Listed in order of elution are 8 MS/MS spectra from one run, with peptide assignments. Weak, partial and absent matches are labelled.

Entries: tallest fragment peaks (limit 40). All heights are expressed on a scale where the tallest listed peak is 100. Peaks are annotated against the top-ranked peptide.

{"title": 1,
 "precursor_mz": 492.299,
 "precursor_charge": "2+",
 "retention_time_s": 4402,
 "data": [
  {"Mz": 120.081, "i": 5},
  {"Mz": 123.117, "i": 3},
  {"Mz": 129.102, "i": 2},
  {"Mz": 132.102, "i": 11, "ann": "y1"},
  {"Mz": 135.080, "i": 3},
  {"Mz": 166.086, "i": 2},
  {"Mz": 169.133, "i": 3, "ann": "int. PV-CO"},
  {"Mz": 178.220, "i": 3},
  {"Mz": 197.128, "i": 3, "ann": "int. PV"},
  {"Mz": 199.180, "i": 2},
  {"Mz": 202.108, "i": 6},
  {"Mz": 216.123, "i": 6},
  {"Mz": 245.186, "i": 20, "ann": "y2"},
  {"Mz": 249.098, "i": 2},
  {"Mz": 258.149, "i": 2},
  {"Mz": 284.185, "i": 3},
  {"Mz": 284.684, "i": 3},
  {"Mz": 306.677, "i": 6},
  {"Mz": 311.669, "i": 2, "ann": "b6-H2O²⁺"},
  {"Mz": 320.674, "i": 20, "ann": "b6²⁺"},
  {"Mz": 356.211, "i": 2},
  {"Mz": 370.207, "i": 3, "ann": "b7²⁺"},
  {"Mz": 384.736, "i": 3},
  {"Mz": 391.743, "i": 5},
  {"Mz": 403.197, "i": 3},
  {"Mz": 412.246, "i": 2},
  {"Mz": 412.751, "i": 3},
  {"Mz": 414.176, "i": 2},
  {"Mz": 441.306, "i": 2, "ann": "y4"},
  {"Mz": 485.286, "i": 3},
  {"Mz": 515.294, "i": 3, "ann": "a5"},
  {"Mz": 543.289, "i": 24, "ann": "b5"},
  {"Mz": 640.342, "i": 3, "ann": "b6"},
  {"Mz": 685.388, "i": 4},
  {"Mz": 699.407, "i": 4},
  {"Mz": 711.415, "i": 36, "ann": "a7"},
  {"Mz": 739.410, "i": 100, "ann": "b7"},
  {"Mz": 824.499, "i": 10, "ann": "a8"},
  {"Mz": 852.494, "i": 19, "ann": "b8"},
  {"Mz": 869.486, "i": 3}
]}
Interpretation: GLSREPVLL
Estimated confidence: 70%
Close rivals: ARDSLPVLL (20%)

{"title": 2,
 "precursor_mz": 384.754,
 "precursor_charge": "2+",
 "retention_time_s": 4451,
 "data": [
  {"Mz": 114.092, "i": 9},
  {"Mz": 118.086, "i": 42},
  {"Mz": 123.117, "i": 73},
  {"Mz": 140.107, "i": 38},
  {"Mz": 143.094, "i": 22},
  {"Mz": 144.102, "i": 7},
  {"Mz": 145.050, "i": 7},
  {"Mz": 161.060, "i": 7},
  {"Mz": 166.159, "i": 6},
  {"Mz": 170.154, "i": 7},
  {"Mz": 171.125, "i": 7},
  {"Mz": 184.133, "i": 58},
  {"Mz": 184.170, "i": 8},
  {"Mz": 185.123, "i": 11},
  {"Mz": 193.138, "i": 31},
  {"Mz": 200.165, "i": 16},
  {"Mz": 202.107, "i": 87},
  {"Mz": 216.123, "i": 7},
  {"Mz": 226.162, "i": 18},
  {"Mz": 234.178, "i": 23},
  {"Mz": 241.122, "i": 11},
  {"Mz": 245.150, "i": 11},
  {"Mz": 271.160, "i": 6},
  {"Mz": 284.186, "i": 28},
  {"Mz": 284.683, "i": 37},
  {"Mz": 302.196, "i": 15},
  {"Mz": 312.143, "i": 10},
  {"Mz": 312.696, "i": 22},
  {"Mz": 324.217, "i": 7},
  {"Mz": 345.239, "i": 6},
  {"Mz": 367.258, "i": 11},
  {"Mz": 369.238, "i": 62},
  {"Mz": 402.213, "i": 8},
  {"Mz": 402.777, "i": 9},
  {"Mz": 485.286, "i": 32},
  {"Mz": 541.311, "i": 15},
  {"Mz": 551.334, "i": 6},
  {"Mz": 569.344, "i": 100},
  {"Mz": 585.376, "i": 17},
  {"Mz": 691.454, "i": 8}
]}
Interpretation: no confident match

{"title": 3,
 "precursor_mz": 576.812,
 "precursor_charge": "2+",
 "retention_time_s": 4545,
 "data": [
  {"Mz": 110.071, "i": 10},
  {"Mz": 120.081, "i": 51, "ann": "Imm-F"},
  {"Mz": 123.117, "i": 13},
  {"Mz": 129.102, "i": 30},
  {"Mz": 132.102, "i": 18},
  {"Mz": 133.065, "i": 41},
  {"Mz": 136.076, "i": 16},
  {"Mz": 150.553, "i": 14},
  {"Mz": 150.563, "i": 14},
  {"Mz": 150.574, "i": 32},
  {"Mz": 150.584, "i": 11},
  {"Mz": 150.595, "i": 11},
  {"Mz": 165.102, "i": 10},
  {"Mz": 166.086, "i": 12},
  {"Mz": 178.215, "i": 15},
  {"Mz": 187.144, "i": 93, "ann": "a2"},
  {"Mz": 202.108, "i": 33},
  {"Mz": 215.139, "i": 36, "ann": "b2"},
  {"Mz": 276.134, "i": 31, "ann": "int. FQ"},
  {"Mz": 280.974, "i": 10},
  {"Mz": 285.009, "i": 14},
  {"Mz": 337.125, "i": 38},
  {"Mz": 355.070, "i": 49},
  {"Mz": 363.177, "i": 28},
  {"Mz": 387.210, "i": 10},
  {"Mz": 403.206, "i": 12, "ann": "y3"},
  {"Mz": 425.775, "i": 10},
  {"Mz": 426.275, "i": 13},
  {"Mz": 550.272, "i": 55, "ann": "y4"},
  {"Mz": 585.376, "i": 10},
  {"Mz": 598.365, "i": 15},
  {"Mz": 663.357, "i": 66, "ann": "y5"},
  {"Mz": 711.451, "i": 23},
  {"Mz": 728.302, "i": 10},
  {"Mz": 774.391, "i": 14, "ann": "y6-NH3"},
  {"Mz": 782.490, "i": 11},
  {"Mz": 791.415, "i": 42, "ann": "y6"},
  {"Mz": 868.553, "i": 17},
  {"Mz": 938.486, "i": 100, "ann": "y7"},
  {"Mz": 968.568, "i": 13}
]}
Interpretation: TIFQIFNNR
Estimated confidence: 98%

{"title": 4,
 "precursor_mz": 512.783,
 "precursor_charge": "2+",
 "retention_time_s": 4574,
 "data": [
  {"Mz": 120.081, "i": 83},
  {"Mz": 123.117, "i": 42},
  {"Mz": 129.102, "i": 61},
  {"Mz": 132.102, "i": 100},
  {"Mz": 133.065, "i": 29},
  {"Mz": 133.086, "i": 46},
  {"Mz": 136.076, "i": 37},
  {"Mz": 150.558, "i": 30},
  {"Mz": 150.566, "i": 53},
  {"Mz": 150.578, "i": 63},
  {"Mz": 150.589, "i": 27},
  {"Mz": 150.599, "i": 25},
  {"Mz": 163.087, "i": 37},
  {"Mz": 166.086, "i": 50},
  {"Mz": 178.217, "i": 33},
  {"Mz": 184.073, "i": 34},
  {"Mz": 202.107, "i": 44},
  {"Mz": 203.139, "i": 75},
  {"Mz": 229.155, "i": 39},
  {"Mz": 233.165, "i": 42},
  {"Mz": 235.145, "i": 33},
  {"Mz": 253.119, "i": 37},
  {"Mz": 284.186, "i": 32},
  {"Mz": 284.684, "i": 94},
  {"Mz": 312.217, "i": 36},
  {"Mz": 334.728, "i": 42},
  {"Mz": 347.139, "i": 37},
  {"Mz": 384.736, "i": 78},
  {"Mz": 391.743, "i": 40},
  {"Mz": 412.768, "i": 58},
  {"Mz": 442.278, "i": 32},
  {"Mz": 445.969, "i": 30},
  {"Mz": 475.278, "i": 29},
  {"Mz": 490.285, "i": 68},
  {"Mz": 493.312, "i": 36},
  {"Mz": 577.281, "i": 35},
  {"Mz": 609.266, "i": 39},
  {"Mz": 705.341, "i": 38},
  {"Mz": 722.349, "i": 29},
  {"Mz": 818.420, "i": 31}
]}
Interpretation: no confident match

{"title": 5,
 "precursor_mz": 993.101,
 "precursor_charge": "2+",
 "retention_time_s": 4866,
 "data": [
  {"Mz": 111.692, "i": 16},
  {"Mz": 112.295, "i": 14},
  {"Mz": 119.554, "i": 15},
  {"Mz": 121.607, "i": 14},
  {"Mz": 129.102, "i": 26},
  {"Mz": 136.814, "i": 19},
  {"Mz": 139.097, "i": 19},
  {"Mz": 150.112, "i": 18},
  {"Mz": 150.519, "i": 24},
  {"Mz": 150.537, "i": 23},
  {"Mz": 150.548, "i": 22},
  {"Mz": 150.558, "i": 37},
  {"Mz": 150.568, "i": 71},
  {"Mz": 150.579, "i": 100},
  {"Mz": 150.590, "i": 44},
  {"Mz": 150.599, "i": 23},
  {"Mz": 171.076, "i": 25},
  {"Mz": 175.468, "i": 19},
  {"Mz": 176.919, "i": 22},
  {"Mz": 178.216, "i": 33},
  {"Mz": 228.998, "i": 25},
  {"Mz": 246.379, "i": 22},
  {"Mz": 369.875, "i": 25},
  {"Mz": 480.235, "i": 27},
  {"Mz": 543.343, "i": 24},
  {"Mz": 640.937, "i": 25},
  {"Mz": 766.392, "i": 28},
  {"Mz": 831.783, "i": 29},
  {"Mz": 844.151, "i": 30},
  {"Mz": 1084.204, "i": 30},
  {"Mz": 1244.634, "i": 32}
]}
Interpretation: no confident match

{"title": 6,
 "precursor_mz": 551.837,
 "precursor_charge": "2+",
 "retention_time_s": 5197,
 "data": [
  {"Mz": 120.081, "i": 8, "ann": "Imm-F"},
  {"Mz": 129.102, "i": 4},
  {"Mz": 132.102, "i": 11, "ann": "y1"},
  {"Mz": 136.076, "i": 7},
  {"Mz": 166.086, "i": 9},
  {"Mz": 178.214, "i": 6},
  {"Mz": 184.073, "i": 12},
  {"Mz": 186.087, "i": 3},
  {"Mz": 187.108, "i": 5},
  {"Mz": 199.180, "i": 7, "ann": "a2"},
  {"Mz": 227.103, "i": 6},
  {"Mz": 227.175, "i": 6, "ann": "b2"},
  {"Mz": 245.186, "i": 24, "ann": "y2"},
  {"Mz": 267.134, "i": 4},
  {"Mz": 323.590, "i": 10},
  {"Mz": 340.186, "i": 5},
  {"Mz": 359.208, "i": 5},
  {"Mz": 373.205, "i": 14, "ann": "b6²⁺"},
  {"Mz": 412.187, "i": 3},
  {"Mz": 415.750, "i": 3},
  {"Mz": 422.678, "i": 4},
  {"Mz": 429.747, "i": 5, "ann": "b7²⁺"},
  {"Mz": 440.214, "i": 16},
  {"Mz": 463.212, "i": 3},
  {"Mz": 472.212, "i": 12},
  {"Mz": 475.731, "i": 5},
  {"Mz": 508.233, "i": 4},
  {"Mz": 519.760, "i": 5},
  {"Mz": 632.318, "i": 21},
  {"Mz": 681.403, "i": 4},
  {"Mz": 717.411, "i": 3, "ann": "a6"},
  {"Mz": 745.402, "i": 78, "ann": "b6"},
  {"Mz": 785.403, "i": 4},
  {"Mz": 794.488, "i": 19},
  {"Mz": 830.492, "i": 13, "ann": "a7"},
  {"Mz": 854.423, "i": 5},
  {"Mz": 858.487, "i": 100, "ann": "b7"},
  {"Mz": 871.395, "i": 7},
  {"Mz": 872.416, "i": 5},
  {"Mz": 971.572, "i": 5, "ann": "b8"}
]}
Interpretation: LLFFSHLIL
Estimated confidence: 70%
Close rivals: M[Oxidation]RSLGALLLL (10%)

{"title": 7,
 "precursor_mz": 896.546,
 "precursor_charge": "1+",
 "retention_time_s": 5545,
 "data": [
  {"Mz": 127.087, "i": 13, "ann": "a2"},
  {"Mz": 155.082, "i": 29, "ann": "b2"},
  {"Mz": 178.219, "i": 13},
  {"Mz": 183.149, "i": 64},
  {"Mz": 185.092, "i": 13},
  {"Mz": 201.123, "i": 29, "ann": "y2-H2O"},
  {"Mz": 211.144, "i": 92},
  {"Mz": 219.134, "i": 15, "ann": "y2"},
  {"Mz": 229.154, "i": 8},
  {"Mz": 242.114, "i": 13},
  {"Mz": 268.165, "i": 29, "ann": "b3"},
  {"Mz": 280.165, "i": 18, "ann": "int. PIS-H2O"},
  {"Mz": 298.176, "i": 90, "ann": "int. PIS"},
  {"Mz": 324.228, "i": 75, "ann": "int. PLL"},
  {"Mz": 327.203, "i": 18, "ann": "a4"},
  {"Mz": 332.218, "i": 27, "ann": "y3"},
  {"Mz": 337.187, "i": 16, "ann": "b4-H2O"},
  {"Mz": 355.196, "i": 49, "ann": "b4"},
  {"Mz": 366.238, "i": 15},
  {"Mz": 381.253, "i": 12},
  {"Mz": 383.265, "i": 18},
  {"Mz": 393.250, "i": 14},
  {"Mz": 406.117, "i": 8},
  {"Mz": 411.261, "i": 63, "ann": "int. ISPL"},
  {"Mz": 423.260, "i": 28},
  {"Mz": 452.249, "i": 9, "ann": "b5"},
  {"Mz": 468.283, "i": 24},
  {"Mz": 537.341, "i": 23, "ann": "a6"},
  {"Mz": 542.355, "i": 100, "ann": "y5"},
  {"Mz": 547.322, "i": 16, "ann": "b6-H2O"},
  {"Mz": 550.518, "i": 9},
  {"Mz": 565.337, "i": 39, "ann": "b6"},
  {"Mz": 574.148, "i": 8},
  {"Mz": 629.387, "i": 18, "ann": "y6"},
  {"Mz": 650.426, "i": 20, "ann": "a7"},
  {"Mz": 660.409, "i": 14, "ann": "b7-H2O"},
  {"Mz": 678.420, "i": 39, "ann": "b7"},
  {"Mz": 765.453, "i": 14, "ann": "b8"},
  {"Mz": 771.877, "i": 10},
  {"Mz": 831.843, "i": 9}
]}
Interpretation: GPISPLLSL
Estimated confidence: 95%

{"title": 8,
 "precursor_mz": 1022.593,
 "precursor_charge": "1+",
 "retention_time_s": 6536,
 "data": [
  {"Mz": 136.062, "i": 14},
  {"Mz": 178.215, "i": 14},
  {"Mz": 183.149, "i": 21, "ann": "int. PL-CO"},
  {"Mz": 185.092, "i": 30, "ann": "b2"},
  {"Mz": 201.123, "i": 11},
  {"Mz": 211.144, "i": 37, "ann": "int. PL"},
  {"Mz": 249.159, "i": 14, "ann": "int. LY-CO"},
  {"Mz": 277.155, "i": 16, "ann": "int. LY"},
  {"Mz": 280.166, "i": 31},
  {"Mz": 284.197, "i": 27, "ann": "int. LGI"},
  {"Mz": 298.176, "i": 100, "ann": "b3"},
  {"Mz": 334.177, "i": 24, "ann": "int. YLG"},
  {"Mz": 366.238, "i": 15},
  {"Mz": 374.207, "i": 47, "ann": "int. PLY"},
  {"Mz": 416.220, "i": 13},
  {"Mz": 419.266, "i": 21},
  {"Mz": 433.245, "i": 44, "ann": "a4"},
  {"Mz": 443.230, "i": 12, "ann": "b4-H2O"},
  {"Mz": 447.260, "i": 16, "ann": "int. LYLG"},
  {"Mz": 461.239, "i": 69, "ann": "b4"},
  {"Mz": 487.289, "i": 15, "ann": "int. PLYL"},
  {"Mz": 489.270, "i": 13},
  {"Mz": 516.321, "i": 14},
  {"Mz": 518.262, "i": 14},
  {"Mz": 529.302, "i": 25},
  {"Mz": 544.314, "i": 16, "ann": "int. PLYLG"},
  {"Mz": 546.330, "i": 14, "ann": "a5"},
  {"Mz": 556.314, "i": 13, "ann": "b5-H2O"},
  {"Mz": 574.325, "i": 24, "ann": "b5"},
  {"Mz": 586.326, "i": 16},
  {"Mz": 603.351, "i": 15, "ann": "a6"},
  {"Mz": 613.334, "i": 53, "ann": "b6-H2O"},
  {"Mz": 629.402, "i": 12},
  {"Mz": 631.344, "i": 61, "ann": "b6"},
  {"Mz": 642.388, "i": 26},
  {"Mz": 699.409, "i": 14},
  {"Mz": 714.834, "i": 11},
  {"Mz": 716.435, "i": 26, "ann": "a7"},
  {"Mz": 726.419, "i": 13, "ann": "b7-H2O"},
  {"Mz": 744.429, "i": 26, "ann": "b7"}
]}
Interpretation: SPLYLGILF
Estimated confidence: 95%

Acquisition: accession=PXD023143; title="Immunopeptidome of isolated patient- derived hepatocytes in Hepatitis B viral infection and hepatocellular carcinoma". Taxon: Homo sapiens. Conditions of this sample: extract: HLA-I bound peptides (immunoprecipitation). Enzyme: none (no digestion step). Mass spectrometer Orbitrap Fusion Lumos, fragmentation HCD.